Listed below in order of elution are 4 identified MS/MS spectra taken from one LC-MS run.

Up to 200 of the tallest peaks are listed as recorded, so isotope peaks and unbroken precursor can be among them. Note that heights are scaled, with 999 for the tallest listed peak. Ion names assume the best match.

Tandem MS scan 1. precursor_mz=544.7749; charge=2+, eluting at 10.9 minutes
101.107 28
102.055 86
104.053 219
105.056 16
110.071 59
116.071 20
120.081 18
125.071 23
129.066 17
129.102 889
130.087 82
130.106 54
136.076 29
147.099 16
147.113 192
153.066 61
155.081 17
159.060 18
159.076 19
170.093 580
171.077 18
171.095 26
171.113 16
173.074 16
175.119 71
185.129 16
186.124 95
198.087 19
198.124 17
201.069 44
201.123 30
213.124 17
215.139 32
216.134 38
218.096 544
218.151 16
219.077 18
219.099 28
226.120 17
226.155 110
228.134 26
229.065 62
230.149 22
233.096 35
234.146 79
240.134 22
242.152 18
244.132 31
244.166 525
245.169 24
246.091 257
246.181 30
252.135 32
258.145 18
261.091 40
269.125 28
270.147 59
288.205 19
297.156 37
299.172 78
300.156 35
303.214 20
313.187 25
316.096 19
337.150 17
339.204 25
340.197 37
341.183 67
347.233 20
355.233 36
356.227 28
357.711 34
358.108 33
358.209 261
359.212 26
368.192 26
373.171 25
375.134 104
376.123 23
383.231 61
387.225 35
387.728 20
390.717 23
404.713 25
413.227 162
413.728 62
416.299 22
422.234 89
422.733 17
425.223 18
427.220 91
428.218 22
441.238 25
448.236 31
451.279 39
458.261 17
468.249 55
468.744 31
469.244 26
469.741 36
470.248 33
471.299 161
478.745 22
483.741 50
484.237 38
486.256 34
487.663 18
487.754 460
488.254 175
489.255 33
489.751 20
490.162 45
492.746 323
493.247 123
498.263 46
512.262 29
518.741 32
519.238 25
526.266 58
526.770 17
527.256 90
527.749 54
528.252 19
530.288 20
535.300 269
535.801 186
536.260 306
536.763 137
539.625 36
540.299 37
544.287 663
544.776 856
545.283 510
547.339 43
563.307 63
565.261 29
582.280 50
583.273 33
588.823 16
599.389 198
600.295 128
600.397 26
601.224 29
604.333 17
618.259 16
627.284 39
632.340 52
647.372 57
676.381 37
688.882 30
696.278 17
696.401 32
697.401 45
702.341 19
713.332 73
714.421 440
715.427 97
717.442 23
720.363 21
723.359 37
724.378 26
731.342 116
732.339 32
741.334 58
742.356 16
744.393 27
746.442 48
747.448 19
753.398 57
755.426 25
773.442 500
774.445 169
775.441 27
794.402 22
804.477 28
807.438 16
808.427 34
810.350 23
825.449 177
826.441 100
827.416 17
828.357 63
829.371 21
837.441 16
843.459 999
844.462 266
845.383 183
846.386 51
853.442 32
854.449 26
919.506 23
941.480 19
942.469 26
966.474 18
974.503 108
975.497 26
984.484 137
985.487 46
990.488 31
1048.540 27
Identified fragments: 147.113 y1 +K, 244.166 y2 +P, 358.209 y3 +N, 471.299 y4 +L, 599.389 y5 +K, 714.421 y6 +D, 357.711 y6++, 843.459 y7 +E, 422.234 y7++, 974.503 y8 +M, 487.754 y8++, 246.091 b2 +NM, 375.134 b3 +E, 490.162 b4 +D, 618.259 b5 +K, 731.342 b6 +L, 845.383 b7 +N, 129.102 y1-H2O, 130.087 y1-NH3, 226.155 y2-H2O, 340.197 y3-H2O, 341.183 y3-NH3, 696.401 y6-H2O, 825.449 y7-H2O, 413.227 y7-H2O++, 478.745 y8-H2O++, 229.065 b2-NH3, 358.108 b3-NH3, 601.224 b5-NH3, 713.332 b6-H2O, 828.357 b7-NH3, 218.096 a2, 536.260 precursor-NH3++, 544.776 precursor++, 216.134 internal DK-CO, 228.134 internal LN, 233.096 internal ME-CO, 244.132 internal DK, 261.091 internal ME, 356.227 internal KLN, 373.171 internal EDK, 486.256 internal EDKL, 101.107 immonium K, 102.055 immonium E, 104.053 immonium M, 105.056 immonium M M+1, 130.106 y1-H2O M+1, 219.099 a2 M+1, 245.169 y2 M+1, 359.212 y3 M+1, 413.728 y7-H2O++ M+1, 422.733 y7++ M+1, 488.254 y8++ M+1, 536.763 precursor-NH3++ M+1, 545.283 precursor++ M+1, 600.397 y5 M+1, 715.427 y6 M+1, 732.339 b6 M+1, 844.462 y7 M+1, 846.386 b7 M+1
Plausible peptides:
  NMEDKLNPK - 99%
Formula: C45H77N13O16S
Share of listed intensity explained: 58%
Measured neutral mass: 1087.535 Da

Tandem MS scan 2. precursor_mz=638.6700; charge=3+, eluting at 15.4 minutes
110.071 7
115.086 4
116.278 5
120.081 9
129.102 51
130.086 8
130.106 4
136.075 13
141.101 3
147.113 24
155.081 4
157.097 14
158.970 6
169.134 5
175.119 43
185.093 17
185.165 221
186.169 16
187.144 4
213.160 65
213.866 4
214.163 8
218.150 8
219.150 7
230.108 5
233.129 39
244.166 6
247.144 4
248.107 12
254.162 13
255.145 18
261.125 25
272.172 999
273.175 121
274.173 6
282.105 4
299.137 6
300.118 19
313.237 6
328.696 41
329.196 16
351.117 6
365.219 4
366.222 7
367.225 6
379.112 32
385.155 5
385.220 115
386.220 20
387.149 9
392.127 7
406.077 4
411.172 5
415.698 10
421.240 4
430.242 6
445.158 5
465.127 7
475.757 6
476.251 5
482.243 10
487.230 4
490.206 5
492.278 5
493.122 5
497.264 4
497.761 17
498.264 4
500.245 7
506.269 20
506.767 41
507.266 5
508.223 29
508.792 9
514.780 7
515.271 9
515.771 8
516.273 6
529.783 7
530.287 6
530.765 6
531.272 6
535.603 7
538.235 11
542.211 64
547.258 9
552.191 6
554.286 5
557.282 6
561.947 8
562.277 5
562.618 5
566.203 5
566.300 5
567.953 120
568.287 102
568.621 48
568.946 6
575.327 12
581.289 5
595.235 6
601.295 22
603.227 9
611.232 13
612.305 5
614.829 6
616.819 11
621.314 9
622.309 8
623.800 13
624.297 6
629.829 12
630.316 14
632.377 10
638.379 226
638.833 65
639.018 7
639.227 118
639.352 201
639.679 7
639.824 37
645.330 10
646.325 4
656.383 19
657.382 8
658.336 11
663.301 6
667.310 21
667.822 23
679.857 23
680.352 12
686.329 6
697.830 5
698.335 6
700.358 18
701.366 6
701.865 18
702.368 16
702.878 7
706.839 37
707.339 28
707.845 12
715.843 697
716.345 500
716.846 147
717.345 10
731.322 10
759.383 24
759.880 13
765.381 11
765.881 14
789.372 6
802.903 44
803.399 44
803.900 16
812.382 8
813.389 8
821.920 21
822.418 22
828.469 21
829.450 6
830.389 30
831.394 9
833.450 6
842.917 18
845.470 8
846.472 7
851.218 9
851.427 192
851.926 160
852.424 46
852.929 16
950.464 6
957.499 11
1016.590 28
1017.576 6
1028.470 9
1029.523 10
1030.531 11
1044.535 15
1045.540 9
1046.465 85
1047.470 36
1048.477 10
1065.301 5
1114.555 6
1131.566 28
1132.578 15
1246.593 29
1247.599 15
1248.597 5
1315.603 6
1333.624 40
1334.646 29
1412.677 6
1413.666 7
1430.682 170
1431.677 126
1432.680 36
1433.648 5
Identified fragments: 175.119 y1 +R, 272.172 y2 +P, 656.383 y5 +IRD, 328.696 y5++, 701.865 y12++, 759.383 y13++ +D, 802.903 y14++ +S, 535.603 y14+++, 851.427 y15++ +P, 567.953 y15+++, 213.160 b2 +LV, 821.920 b15++, 254.162 y2-H2O, 255.145 y2-NH3, 842.917 y15-NH3++, 581.289 b6-H2O, 185.165 a2, 957.499 precursor++, 157.097 internal PS-CO, 185.093 internal PS, 300.118 internal PSD, 385.220 internal DIR, 387.149 internal PSDS, 500.245 internal DIRD, 603.227 internal PSDSSE, 186.169 a2 M+1, 214.163 b2 M+1, 273.175 y2 M+1, 329.196 y5++ M+1, 386.220 internal DIR M+1, 568.287 y15+++ M+1, 568.621 y15+++ M+2, 657.382 y5 M+1, 702.368 y12++ M+1, 759.880 y13++ M+1, 803.399 y14++ M+1, 803.900 y14++ M+2, 822.418 b15++ M+1, 851.926 y15++ M+1, 852.424 y15++ M+2, 852.929 y15++ M+3
Plausible peptides:
  LVPSDSSEKVTDIRDPR - 90%
Formula: C80H136N24O30
Share of listed intensity explained: 40%
Measured neutral mass: 1912.988 Da

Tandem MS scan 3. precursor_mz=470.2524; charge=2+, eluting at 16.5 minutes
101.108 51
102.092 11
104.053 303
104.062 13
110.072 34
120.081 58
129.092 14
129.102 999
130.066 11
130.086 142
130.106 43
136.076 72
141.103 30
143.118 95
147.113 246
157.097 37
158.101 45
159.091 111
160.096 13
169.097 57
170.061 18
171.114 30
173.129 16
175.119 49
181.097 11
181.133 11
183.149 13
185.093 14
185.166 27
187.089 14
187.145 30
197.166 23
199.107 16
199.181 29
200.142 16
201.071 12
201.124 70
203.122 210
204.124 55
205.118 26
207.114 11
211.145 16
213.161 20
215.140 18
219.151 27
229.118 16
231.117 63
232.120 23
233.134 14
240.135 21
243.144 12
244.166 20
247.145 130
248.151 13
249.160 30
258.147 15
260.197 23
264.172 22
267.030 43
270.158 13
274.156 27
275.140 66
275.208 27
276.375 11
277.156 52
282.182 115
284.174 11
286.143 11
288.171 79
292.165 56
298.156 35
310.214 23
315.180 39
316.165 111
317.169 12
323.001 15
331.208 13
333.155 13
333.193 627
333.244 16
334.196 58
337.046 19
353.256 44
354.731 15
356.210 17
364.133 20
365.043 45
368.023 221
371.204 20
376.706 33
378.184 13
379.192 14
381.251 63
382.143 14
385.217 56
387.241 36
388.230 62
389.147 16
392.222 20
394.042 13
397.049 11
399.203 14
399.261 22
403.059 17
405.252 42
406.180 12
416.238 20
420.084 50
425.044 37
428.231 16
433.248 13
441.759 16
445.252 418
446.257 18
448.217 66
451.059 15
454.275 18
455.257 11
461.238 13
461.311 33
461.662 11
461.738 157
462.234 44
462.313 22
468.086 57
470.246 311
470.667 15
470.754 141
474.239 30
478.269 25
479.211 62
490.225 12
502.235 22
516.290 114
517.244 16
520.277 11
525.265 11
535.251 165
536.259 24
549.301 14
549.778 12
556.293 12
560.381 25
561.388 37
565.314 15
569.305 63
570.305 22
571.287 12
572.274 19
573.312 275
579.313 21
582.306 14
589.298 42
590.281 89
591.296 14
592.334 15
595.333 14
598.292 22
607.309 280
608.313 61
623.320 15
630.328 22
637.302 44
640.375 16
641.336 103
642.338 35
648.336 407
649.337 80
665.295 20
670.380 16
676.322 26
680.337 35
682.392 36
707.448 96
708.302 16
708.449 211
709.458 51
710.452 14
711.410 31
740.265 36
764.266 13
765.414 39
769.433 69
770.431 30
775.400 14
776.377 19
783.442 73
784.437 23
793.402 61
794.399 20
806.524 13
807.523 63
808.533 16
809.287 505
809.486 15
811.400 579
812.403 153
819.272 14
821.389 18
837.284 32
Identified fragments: 147.113 y1 +K, 333.193 y2 +W, 448.217 y3 +D, 535.251 y4 +S, 648.336 y5 +L, 811.400 y6 +Y, 292.165 b2 +KY, 405.252 b3 +L, 607.309 b5 +SD, 129.102 y1-H2O, 130.086 y1-NH3, 315.180 y2-H2O, 316.165 y2-NH3, 517.244 y4-H2O, 630.328 y5-H2O, 274.156 b2-H2O, 275.140 b2-NH3, 387.241 b3-H2O, 589.298 b5-H2O, 590.281 b5-NH3, 101.108 a1, 264.172 a2, 579.313 a5, 461.738 precursor-NH3++, 389.147 internal SDW, 479.211 internal YLSD, 136.076 immonium Y, 159.091 immonium W, 130.106 y1-H2O M+1, 160.096 immonium W M+1, 317.169 y2-NH3 M+1, 334.196 y2 M+1, 536.259 y4 M+1, 608.313 b5 M+1, 649.337 y5 M+1, 812.403 y6 M+1
Plausible peptides:
  KYLSDWK - 99%
Formula: C45H66N10O12
Share of listed intensity explained: 42%
Measured neutral mass: 938.490 Da
Probable second peptide in the scan: GVTIDVAHK [z=2] - 157.097 b2, 258.147 b3, 284.174 y2, 454.275 y4, 569.305 y5, 682.392 y6, 783.442 y7

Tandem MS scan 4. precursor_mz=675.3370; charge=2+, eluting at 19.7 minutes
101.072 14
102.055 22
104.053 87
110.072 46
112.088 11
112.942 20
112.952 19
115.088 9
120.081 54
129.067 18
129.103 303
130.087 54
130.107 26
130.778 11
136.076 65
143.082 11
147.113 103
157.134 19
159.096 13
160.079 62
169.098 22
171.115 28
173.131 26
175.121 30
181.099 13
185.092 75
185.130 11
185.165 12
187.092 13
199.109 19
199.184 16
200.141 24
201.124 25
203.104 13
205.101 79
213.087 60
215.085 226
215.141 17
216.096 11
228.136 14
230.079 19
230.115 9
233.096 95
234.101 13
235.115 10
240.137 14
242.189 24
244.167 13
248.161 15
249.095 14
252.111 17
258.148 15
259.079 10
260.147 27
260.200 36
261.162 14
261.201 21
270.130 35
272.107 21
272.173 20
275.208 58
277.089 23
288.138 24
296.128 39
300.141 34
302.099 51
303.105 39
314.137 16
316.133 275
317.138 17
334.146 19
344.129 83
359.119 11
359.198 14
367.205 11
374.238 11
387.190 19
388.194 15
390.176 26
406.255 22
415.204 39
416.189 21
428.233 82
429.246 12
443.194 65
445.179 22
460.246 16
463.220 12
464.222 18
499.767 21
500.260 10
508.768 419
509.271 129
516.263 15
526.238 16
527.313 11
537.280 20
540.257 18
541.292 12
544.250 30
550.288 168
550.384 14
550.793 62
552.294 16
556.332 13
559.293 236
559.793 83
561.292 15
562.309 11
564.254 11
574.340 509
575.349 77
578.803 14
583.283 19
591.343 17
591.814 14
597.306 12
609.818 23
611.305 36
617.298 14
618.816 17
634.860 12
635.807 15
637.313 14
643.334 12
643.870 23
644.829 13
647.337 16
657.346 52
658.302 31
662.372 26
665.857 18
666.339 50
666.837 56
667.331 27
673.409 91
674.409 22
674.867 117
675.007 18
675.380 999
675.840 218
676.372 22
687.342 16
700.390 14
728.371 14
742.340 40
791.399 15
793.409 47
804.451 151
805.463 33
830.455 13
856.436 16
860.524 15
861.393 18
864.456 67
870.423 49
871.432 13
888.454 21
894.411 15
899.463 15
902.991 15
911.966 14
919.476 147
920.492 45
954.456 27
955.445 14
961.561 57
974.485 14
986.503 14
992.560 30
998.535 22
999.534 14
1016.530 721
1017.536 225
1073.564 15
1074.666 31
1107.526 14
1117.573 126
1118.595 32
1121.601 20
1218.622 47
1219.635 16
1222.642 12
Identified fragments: 147.113 y1 +K, 275.208 y2 +K, 406.255 y3 +M, 574.340 y5 +PA, 673.409 y6 +V, 804.451 y7 +M, 919.476 y8 +D, 460.246 y8++, 1016.530 y9 +P, 508.768 y9++, 1117.573 y10 +T, 559.293 y10++, 1218.622 y11 +T, 609.818 y11++, 233.096 b2 +MT, 334.146 b3 +T, 129.103 y1-H2O, 130.087 y1-NH3, 499.767 y9-H2O++, 500.260 y9-NH3++, 550.288 y10-H2O++, 215.085 b2-H2O, 316.133 b3-H2O, 205.101 a2, 666.339 precursor-H2O++, 169.098 internal PA, 171.115 internal TP-CO, 181.099 internal TP-H2O, 185.092 internal PD-CO, 199.109 internal TP, 203.104 internal TT, 213.087 internal PD, 296.128 internal TPD-H2O, 314.137 internal TPD, 344.129 internal PDM, 428.233 internal PAMK, 443.194 internal PDMV, 445.179 internal TPDM, 104.053 immonium M, 130.107 y1-H2O M+1, 234.101 b2 M+1, 317.138 b3-H2O M+1, 509.271 y9++ M+1, 550.793 y10-H2O++ M+1, 559.793 y10++ M+1, 666.837 precursor-H2O++ M+1, 674.409 y6 M+1, 1017.536 y9 M+1, 1219.635 y11 M+1
Plausible peptides:
  MTTPDMVPAMKK - 99%
Formula: C57H100N14O17S3
Share of listed intensity explained: 56%
Measured neutral mass: 1348.659 Da

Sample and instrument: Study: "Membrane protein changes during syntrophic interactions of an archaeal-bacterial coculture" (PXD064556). The study covers Nitratidesulfovibrio vulgaris str. Hildenborough and Methanococcus maripaludis S2. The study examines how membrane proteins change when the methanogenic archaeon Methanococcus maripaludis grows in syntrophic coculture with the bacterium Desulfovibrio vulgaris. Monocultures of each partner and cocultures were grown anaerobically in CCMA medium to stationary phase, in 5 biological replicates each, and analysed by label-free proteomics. Sample conditions: treatment: monoculture; material: whole cells; medium: CCMA medium, anaerobic, 37 °C; time: stationary phase. Protease used: trypsin. For these measurements the instrument was Orbitrap Exploris 480 and fragmentation was done by HCD.